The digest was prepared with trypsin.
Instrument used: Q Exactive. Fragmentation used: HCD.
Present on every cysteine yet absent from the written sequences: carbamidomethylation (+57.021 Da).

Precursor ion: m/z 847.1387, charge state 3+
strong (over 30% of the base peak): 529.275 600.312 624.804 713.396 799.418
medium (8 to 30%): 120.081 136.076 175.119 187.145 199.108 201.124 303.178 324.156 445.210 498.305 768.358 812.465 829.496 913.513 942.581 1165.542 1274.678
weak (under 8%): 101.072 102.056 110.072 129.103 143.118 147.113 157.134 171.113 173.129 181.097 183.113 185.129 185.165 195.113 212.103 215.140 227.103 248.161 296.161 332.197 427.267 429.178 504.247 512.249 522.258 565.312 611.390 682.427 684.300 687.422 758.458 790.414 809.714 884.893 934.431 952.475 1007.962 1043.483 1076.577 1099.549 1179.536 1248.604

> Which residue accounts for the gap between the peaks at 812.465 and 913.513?
Spacing 101.048 -> threonine (T), residue mass 101.048.

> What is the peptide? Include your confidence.
1. IAAK(+114.04)LAFLPPEPTYTVLAPEQR (confidence 0.99)

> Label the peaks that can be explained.
- 175.119: y1
- 303.178: y2
- 529.275: y4
- 600.312: y5
- 713.396: y6
- 812.465: y7
- 913.513: y8
- 1076.577: y9
- 1274.678: y11
- 799.418: y14++
- 185.129: b2
- 498.305: b4
- 611.390: b5
- 682.427: b6
- 829.496: b7
- 942.581: b8
- 512.249: y4-NH3
- 790.414: y14-H2O++
- 157.134: a2
- 171.113: internal-PT-CO
- 173.129: internal-TV-CO
- 181.097: internal-PT-H2O
- 183.113: internal-TV-H2O
- 195.113: internal-PP
- 199.108: internal-PT
- 201.124: internal-TV
- 227.103: internal-PE
- 324.156: internal-PPE
- 332.197: internal-LAF
- 427.267: internal-AK(+114.04)L
- 522.258: internal-PPEPT
- 101.072: imm Q
- 102.056: imm E
- 120.081: imm F
- 136.076: imm Y